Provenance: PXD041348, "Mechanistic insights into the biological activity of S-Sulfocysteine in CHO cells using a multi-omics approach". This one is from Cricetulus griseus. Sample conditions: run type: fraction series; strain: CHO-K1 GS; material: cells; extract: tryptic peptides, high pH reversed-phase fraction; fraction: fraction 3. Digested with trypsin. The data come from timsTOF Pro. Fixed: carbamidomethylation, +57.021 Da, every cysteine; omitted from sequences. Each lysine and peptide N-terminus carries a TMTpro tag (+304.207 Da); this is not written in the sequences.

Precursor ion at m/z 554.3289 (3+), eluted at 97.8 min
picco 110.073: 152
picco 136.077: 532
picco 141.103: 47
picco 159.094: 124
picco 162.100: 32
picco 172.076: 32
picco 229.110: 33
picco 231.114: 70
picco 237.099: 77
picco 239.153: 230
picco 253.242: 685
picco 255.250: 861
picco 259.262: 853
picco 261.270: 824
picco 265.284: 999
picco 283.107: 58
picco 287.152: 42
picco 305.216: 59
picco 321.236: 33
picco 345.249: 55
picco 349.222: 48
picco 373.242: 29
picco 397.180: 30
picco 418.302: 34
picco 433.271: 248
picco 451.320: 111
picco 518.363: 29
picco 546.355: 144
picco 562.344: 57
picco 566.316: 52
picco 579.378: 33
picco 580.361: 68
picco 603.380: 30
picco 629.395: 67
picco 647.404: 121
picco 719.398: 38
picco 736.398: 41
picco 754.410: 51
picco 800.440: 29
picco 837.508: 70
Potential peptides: {"QITITGYEK": "85%"}
PTMs: only the fixed ones
Molecular formula: C63[13C]14H127N13[15N]4O22
Precursor mass error: -2.6 ppm
Share of listed intensity explained: 21%
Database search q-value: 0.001
Protein match: Vigilin (Hdlbp, G3H4V0)
Location: 1100-1108
Precursor neutral mass: 1659.965 Da
Termini: one end was not made by the enzyme
Peak labels:
mz,ion
136.08,imm. Y
305.22,whole tag
433.27,b1
451.32,y1
518.36,a2
546.36,b2
562.34,y2-H2O
580.36,y2
629.40,b3-H2O
647.40,b3
800.44,y4